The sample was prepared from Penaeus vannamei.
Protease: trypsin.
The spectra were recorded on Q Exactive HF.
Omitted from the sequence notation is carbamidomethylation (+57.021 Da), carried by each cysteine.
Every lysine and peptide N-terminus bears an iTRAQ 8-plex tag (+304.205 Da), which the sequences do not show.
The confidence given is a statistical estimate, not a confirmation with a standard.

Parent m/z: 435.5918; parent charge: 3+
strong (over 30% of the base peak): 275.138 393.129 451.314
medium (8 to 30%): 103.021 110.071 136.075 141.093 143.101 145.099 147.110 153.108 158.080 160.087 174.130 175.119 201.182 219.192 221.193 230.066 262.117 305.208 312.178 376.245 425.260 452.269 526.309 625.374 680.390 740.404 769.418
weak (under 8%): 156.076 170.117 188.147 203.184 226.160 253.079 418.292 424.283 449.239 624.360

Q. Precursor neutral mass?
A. From (m/z − 1.00728) × 3 we get 1303.754 Da.

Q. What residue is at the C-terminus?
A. That is arginine (R).

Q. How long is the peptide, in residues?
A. Length: 8 residues.

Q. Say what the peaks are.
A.
mz,ion
175.119,y1
312.178,y2
425.260,y3
526.309,y4
625.374,y5
740.404,y6
680.390,b3
424.283,a1
110.071,immonium H

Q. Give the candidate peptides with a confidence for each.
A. FLDVTLHR (very strong, 99%)

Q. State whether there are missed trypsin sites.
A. Missed sites: 0.